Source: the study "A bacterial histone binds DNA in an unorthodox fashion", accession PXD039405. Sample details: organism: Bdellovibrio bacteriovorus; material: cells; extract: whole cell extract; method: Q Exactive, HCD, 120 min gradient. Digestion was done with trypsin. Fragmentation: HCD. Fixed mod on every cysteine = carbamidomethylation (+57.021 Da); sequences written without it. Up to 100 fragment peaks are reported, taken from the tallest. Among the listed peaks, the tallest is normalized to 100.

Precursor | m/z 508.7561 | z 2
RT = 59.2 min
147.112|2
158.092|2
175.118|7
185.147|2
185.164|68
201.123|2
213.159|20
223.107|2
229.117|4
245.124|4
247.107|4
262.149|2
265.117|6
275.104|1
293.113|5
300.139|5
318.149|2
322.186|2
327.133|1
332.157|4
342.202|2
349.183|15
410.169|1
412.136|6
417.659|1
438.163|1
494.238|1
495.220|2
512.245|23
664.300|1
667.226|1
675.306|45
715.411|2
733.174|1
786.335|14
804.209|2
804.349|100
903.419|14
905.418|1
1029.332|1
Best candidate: LVEYYSSR - 99%
Theoretical neutral mass: 1015.4975 Da; Precursor error: +0.2 ppm; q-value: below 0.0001; From protein: Uncharacterized protein (B9G79_01550, A0A1Z3N4E2); Protein positions: 354-361; Protein's organism: Bdellovibrio bacteriovorus; Order taken from the database: none
Ion assignments:
804.349 → y6
185.164 → a2
675.306 → y5
512.245 → y4
213.159 → b2
349.183 → y3
903.419 → y7
786.335 → y6-H2O
175.118 → y1
265.117 → int. EY-CO
293.113 → int. EY
229.117 → int. VE
245.124 → y2-NH3
332.157 → y3-NH3
495.220 → y4-NH3
158.092 → y1-NH3
342.202 → b3
201.123 → int. VE-CO
262.149 → y2
494.238 → y4-H2O
327.133 → int. YY
275.104 → int. EY-H2O